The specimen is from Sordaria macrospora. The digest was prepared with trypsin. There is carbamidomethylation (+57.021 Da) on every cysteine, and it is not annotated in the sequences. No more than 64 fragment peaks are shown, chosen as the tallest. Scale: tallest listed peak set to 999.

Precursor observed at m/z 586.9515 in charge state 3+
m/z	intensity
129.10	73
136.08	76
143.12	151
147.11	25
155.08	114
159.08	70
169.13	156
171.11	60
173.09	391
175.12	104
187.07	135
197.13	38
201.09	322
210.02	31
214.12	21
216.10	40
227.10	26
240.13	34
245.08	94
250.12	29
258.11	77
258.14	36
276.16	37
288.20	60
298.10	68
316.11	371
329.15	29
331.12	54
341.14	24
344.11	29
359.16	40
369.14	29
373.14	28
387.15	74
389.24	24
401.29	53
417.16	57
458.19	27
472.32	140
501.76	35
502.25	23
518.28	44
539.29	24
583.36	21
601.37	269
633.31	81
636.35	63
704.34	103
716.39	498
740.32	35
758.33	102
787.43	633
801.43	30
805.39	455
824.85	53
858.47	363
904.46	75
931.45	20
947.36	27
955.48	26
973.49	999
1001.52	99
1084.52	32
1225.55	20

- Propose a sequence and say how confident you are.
  AVSQDAGEPVTADEIEK
Confidence: 0.99

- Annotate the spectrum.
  {"y(1)-H2O": 129.10, "a(2)": 143.12, "y(1)": 147.11, "b(2)": 171.11, "b(3)-H2O": 240.13, "b(3)": 258.14, "y(2)": 276.16, "y(3)": 389.24, "y(4)": 518.28, "y(5)": 633.31, "y(6)": 704.34, "b(8)-H2O": 740.32, "b(8)": 758.33, "y(7)": 805.39, "y(8)": 904.46, "y(9)": 1001.52}

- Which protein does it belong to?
  Uncharacterized protein (SMACR_01450, A0A8S8ZVA0), residues 16 to 32.

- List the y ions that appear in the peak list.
  y1, y2, y3, y4, y5, y6, y7, y8 and y9.

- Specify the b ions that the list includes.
  b2, b3 and b8.